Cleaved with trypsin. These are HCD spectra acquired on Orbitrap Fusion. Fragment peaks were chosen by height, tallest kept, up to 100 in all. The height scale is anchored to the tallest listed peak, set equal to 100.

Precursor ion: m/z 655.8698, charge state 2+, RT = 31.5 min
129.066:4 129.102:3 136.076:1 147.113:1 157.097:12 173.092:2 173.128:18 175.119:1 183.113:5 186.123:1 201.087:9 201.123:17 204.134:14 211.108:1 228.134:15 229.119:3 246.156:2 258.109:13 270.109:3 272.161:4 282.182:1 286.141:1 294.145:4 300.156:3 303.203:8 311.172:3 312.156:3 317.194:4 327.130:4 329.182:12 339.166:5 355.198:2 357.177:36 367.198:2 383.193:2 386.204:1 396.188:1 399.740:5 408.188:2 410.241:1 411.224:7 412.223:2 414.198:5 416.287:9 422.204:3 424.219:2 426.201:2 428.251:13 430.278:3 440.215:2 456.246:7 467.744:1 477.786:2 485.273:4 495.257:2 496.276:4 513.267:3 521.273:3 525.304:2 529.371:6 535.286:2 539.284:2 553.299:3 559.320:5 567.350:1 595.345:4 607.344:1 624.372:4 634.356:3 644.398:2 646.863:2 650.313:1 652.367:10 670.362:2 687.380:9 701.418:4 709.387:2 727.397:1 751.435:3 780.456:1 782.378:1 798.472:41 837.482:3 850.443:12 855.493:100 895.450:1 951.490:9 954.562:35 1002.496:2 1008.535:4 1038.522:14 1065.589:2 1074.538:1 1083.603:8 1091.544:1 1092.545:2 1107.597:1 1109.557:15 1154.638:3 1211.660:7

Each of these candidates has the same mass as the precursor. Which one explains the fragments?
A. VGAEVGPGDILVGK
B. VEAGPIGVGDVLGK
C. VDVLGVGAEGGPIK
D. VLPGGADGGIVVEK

Choose A, VGAEVGPGDILVGK. For the b and y ions, the match counts are 24 for A, 11 for B, 2 for C and 4 for D.

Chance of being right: 99%
Ions assigned: 129.066 -> int GA | 129.102 -> a2 | 147.113 -> y1 | 157.097 -> b2 | 173.092 -> int AE-CO | 186.123 -> y2-H2O | 201.087 -> int AE | 204.134 -> y2 | 211.108 -> int EV-H2O | 228.134 -> b3 | 229.119 -> int EV | 258.109 -> int GAE | 270.109 -> int PGD | 286.141 -> int EVG | 300.156 -> int AEV | 303.203 -> y3 | 311.172 -> int VGPG | 327.130 -> int GPGD | 329.182 -> a4 | 339.166 -> b4-H2O | 357.177 -> b4 | 383.193 -> int EVGP | 399.740 -> y8++ | 416.287 -> y4 | 428.251 -> y9++ | 456.246 -> b5 | 477.786 -> y10++ | 485.273 -> a6 | 495.257 -> b6-H2O | 496.276 -> int PGDIL | 513.267 -> b6 | 529.371 -> y5 | 595.345 -> int PGDILV | 644.398 -> y6 | 646.863 -> precursor-H2O++ | 701.418 -> y7 | 780.456 -> y8-H2O | 798.472 -> y8 | 837.482 -> y9-H2O | 855.493 -> y9 | 895.450 -> b10 | 954.562 -> y10 | 1008.535 -> b11 | 1065.589 -> y11-H2O | 1083.603 -> y11 | 1107.597 -> b12 | 1154.638 -> y12 | 1211.660 -> y13
Likely co-fragmented peptide: SLASTYQELAAR, charge 2, m/z 655.34; its peaks: 175.119 -> y1 | 201.123 -> b2 | 246.156 -> y2 | 272.161 -> b3 | 317.194 -> y3 | 430.278 -> y4 | 559.320 -> y5 | 687.380 -> y6 | 850.443 -> y7 | 951.490 -> y8 | 1038.522 -> y9 | 1109.557 -> y10